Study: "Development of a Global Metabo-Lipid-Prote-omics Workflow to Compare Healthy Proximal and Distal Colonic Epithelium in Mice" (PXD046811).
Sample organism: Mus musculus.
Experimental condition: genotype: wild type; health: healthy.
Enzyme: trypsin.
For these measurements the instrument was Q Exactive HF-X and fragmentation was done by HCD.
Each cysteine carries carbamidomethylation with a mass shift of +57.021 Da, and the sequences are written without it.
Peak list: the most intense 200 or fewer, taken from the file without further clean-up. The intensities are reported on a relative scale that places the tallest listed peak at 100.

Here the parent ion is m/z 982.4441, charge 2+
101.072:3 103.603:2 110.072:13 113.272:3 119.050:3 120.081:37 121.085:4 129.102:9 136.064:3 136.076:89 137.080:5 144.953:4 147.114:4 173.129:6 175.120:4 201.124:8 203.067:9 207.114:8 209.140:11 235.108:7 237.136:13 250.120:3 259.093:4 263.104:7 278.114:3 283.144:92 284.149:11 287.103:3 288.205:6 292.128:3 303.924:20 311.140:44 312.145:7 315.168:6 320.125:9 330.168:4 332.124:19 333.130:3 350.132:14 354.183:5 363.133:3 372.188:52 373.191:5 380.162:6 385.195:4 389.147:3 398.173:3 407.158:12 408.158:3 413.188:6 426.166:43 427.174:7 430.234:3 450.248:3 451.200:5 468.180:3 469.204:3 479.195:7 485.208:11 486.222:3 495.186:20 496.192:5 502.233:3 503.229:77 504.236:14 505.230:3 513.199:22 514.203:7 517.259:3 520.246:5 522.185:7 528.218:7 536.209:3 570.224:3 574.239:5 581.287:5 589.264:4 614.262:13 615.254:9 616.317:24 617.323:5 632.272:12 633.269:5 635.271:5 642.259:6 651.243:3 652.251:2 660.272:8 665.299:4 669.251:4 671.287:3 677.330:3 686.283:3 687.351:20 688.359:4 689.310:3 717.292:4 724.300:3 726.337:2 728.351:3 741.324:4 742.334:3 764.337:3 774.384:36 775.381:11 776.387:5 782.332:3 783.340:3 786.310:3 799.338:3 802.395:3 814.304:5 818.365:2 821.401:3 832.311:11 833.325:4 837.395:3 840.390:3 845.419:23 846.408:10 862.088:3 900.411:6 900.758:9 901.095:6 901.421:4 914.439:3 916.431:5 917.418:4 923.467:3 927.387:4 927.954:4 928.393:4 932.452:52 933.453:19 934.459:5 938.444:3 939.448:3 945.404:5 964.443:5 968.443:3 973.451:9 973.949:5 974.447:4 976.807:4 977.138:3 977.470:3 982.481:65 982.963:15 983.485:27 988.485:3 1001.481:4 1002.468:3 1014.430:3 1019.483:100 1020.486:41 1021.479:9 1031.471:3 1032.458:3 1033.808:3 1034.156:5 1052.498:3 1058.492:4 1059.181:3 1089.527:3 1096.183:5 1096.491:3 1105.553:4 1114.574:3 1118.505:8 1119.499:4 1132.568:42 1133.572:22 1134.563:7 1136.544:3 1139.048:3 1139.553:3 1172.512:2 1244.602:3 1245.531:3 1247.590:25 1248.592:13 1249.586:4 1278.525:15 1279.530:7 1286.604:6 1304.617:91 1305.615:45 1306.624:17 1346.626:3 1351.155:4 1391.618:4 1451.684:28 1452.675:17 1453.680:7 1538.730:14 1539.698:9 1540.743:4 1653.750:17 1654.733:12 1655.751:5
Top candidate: YFDSFGDLSSASAIMGN[Ammonia-loss]AK
Posterior probability: 0.65
Lower-ranked matches: none
Assignments: 1019.483 = y11, 283.144 = a2, 1304.617 = y14, 136.076 = imm. Y, 503.229 = y5, 372.188 = y4, 932.452 = y10, 1305.615 = y14 isotope, 311.140 = b2, 426.166 = b3, 1132.568 = y12, 1020.486 = y11 isotope, 120.081 = imm. F, 774.384 = y8, 1451.684 = y15, 1247.590 = y13, 616.317 = y6, 845.419 = y9, 1133.572 = y12 isotope, 513.199 = b4, 687.351 = y7, 495.186 = b4-H2O, 933.453 = y10 isotope, 1306.624 = y14 2nd isotope, 1452.675 = y15 isotope, 1653.750 = y17, 504.236 = y5 isotope, 1538.730 = y16, 1248.592 = y13 isotope, 407.158 = int(DSFG), 632.272 = a5, 832.311 = b7, 284.149 = a2 isotope, 775.381 = y8 isotope, 203.067 = int(DS), 129.102 = y1-H2O, 320.125 = int(FGD), 201.124 = y2-NH3, 207.114 = int(SF-CO), 660.272 = b5, 427.174 = b3 isotope, 312.145 = b2 isotope, 514.203 = b4 isotope, 263.104 = int(FD), 235.108 = int(SF), 1453.680 = y15 2nd isotope, 315.168 = y3, 1286.604 = y14-H2O, 642.259 = b5-H2O, 945.404 = b8, 137.080 = imm. Y isotope, 814.304 = b7-H2O, 373.191 = int(AIMG), 496.192 = b4-H2O isotope, 633.269 = a5 isotope, 617.323 = y6 isotope, 934.459 = y10 2nd isotope, 776.387 = y8 2nd isotope, 1249.586 = y13 2nd isotope, 688.359 = y7 isotope, 928.393 = b8-H2O isotope, 1001.481 = y11-H2O, 121.085 = imm. F isotope, 717.292 = b6, 147.114 = y1, 927.387 = b8-H2O, 1014.430 = b9-H2O, 398.173 = a3, 408.158 = int(DSFG) isotope, 292.128 = int(SFG), 914.439 = y10-H2O, 818.365 = y17-H2O 2+